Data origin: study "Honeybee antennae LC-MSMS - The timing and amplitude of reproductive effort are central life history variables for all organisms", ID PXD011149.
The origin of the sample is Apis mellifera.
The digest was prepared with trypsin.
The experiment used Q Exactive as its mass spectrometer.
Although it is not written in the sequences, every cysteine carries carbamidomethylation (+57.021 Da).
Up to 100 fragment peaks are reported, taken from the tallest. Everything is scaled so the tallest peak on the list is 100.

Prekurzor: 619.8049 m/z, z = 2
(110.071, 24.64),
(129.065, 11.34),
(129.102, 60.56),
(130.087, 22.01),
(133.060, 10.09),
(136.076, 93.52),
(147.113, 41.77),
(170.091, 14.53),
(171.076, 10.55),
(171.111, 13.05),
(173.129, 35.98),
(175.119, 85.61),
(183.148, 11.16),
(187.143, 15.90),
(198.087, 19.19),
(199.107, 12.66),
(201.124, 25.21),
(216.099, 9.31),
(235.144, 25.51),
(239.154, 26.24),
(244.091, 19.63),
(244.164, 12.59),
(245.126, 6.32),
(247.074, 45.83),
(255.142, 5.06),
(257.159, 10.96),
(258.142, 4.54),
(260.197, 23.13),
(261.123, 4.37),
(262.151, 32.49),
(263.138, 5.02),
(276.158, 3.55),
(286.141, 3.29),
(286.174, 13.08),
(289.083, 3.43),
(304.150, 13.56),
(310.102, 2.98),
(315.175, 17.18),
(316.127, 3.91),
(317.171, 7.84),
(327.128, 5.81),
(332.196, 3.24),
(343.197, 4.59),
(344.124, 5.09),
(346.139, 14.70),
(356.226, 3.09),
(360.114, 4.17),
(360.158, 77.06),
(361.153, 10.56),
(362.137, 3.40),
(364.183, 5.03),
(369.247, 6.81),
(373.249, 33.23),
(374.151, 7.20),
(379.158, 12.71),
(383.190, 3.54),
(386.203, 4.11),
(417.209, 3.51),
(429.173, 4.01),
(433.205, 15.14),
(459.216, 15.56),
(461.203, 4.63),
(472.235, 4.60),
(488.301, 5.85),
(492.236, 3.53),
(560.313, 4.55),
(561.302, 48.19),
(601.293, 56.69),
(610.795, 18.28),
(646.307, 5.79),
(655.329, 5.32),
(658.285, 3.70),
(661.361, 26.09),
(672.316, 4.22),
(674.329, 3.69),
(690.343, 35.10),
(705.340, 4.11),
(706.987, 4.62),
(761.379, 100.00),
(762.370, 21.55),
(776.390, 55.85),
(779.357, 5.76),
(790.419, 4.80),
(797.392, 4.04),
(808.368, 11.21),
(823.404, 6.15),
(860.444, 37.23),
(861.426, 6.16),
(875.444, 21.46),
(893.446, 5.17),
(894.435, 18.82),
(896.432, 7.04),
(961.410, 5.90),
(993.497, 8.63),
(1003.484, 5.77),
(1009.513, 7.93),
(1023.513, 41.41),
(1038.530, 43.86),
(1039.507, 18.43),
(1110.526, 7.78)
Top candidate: QSYVAEGIESR (confidence 99%)
Calculated mass: 1237.5939 Da
Precursor mass error: +1.1 ppm
Backbone bonds with an ion: 7 of 10
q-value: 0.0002
Protein: Integrin alpha-PS2 isoform X1 (LOC724548, A0A7M7FXW2)
Precursor neutral mass: 1237.595 Da
Stretches of unproven order: Q1-S2, G7-E9
Matched peaks: y7+ 761.379; imm(Y) 136.076; y1+ 175.119; y5+ 561.302; y9+ 1023.513; y8+ 860.444; y6+ 690.343; y2+ 262.151; b2-H2O+ 198.087; prec-H2O++ 610.795; b3+ 379.158; b3-H2O+ 361.153; b2+ 216.099; y2-NH3+ 245.126; b4-NH3+ 461.203; b3-NH3+ 362.137